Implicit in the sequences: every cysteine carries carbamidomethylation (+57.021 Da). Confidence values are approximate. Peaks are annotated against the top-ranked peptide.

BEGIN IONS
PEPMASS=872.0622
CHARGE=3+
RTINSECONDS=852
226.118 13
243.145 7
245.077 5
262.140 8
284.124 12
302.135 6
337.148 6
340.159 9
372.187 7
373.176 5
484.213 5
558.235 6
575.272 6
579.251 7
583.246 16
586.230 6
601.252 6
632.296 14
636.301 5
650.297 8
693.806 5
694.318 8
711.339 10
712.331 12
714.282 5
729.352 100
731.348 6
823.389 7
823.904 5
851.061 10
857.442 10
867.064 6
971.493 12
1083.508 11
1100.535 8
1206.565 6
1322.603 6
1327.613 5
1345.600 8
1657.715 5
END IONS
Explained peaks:
  243.15 int. NK
  245.08 int. DE
  262.14 y2+
  284.12 b3-H2O+
  302.14 b3+
  372.19 y3-H2O+
  373.18 y3-NH3+
  558.24 a5+
  575.27 y5+
  579.25 b10++
  583.25 int. PGGQQD
  586.23 b5+
  632.30 y6+
  711.34 y7-H2O+
  712.33 y7-NH3+
  714.28 b6+
  729.35 y7+
  857.44 y8+
  971.49 y9+
  1083.51 y19++
  1100.54 y10+
  1206.57 y21++
Proposed peptide: DSVM(ox)HQKDEALDEENKPGGQQDK
Probability correct: 99%
Close rivals: none in contention
Formula: C105H168N32O44S | Calculated mass: 2613.1613 Da | Matched intensity: 69% | Bond coverage: 13 of 22 | From protein: Microtubule-associated protein 1A (Map1a, Q9QYR6) | Position in protein: 1369-1391 | Species: Mus musculus | Precursor neutral mass: 2613.165 Da | Order not fixed by the main ion series: D1-S2, K7-A10, L11-E13, G19-Q21, D22-K23

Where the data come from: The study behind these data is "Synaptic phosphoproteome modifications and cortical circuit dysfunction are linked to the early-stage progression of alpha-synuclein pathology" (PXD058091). The sample was prepared from Mus musculus. The sample: strain: C57; material: sensorimotor cortex homogenate; treatment: alpha-synuclein preformed fibrils; time: 3 months post-injection; extract: phosphopeptide enrichment (PolyMAC). Proteins were subjected to digestion with trypsin. MS instrument: Orbitrap Fusion Lumos | fragmentation: HCD.